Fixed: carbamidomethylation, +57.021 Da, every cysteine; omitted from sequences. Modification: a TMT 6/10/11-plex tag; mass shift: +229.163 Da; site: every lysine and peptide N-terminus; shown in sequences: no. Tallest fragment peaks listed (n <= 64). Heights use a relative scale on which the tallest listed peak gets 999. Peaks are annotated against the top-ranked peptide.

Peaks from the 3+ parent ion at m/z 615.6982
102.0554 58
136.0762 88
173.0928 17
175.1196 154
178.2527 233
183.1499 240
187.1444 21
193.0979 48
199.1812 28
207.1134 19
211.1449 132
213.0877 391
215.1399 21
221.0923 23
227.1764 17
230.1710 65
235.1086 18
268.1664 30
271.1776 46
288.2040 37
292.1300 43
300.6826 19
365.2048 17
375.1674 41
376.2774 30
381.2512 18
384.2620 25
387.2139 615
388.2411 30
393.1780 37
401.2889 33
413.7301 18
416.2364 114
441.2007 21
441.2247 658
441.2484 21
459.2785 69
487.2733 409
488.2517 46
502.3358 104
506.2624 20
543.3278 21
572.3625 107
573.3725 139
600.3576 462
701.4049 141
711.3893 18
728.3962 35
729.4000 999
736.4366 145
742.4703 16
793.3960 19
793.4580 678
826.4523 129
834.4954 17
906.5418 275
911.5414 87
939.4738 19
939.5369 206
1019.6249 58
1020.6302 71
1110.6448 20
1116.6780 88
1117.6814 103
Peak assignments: y1 175.12 | y2 288.20 | y3 401.29 | y4 502.34 | y5 573.37 | y6 736.44 | y7 793.46 | y8 906.54 | y9 1019.62 | y10 1116.68 | b2 416.24 | b3 487.27 | b4 600.36 | b5 729.40 | b6 826.45 | b7 939.54 | y2-NH3 271.18 | y3-NH3 384.26 | b5-H2O 711.39 | a2 388.24 | a3 459.28 | a4 572.36 | a5 701.40 | a7 911.54 | internal AT 173.09 | internal PL-CO 183.15 | internal TL-CO 187.14 | internal GY-CO 193.10 | internal LI-CO 199.18 | internal YA-CO 207.11 | internal PL 211.14 | internal TL 215.14 | internal GY 221.09 | internal LI 227.18 | internal YA 235.11 | internal GYA 292.13 | internal PLIG 381.25 | internal GYAT 393.18 | immonium E 102.06 | immonium Y 136.08 | cleaved tag 230.17 | y9 13C 1020.63 | y10 13C 1117.68
First choice: GEALEPLIGYATLLR
ID confidence: confident
Elemental formula: C82[13C]4H142N19[15N]O24 | Calculated mass: 1844.0610 Da | Mass error: +6.4 ppm | Matched intensity: 71% | Backbone bonds with an ion: 13 of 14 | Species: Desulfitobacterium hafniense | Observed mass: 1844.073 Da | Residues whose order the peaks leave open: G1-E2

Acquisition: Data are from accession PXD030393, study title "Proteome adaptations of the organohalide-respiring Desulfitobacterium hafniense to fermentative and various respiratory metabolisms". Origin (species): Desulfitobacterium hafniense DCB-2. The sample: strain: DCB-2; material: cells; extract: OFF-Gel peptide fraction; fraction: 02. The enzyme used for digestion was trypsin. The fragmentation method was HCD, and the measurements were made on Orbitrap Fusion Lumos.